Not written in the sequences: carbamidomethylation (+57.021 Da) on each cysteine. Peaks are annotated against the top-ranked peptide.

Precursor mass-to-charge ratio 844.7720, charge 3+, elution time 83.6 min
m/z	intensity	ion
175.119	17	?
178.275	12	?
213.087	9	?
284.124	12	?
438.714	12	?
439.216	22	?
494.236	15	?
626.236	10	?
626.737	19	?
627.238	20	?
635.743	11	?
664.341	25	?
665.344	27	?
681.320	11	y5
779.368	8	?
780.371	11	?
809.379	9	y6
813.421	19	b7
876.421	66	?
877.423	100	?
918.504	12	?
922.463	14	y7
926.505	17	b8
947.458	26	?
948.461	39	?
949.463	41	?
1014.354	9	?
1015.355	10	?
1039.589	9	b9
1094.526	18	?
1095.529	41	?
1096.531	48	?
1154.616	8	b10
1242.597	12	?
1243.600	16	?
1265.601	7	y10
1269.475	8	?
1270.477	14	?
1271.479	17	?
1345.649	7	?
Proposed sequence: NRELNSVIIDLDDILQYQNEK
P(correct): 90%
Mods: none | Chemical formula: C109H178N30O39 | Theoretical neutral mass: 2531.2867 Da | Mass error: +2.9 ppm | Intensity explained: 12% | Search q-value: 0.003 | Protein: DNA replication licensing factor MCM7 (MCM7, P38132) | Location: 72-92 | Protein's organism: Saccharomyces cerevisiae | Precursor neutral mass: 2531.294 Da | Cleavage: one end was not made by the enzyme

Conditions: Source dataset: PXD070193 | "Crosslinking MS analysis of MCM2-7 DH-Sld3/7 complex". This sample is of Saccharomyces cerevisiae origin. Sample details: run type: fraction series; material: purified MCM2-7 double hexamer-Sld3/Sld7 protein complex; treatment: BS3 crosslinking; dose: 5 mM BS3; extract: tryptic peptides, size exclusion enriched crosslinked peptides; fraction: SEC fraction 8. Protease used: trypsin. Spectra were acquired on Orbitrap Fusion Lumos.